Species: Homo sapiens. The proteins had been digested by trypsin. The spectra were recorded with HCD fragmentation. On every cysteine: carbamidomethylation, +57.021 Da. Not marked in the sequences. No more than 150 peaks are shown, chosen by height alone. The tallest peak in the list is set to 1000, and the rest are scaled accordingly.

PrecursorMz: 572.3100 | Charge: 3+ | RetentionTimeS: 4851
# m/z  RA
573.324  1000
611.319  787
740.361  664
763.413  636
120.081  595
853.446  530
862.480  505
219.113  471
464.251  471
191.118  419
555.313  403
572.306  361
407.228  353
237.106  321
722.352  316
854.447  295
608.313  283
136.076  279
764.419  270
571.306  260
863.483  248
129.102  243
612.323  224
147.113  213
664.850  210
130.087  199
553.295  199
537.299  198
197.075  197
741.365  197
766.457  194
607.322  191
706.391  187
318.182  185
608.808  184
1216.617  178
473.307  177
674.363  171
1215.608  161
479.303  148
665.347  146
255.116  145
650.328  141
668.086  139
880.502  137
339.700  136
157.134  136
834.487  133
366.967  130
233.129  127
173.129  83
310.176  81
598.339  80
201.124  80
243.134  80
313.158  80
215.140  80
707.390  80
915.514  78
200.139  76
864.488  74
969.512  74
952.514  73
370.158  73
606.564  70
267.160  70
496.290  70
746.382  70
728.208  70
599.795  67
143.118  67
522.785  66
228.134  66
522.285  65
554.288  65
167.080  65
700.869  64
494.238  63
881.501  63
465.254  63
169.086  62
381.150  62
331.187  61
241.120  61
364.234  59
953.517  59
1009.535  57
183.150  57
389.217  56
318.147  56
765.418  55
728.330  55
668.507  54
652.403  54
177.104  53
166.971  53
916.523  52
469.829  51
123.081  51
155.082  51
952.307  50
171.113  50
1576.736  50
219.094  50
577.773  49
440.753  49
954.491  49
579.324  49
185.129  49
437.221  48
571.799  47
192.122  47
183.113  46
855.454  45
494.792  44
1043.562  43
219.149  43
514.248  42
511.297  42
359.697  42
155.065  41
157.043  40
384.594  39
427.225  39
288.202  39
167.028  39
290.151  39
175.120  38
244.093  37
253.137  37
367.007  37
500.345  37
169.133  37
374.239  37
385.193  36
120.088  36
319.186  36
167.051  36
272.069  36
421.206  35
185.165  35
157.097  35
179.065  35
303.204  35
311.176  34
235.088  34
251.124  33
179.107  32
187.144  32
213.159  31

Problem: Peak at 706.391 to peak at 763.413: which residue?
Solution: The interval measures 57.022 and matches glycine (G), residue mass 57.021.

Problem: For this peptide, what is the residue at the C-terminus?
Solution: It is lysine (K).

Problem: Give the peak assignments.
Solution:
147.11  y1
310.18  y2
407.23  y3
464.25  y4
611.32  y5
740.36  y6
853.45  y7
427.23  y7++
952.51  y8
1009.54  y9
364.23  b3
607.32  b5
706.39  b6
763.41  b7
862.48  b8
129.10  y1-H2O
130.09  y1-NH3
389.22  y3-H2O
746.38  b7-NH3
579.32  a5
834.49  a8
318.15  internal-GPY
381.15  internal-HDQ
494.24  internal-LHDQ
120.08  F immonium
136.08  Y immonium
311.18  y2 isotope
465.25  y4 isotope
612.32  y5 isotope
707.39  b6 isotope
741.37  y6 isotope
764.42  b7 isotope
765.42  b7 2nd isotope
854.45  y7 isotope
855.45  y7 2nd isotope
863.48  b8 isotope
864.49  b8 2nd isotope
953.52  y8 isotope

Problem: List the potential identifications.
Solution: LLHDQVGVIQ[Deamidated]FGPYK
Probability correct: 99%

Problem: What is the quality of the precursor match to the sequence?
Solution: Calc. m/z 572.3103, error -0.5 ppm.

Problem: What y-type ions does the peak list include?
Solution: y1, y2, y3, y4, y5, y6, y7, y8 and y9.

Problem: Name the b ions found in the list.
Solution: b3, b5, b6, b7 and b8.

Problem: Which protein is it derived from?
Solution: Coatomer subunit alpha (COPA, P53621), residues 942 to 956.